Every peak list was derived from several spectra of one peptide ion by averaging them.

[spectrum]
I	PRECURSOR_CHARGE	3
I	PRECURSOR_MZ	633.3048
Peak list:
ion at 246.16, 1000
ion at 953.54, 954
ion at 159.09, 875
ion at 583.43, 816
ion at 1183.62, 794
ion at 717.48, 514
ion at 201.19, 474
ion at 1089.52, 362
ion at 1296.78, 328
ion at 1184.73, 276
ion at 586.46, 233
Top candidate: ANGSNGTLETAAEHAVEAR
Reliability: uncertain, 60%
Other candidates: anything else [uncertain, 40%]
Matched peaks: 246.16 = y2, 583.43 = y11-H2O²⁺, 953.54 = y9, 1183.62 = y11, 1184.73 = y11 13C, 1296.78 = y12

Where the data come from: In terms of species, the sample is from Zea mays. Fragmentation | HCD. Fragment masses are of low resolution, good to about 0.5 m/z.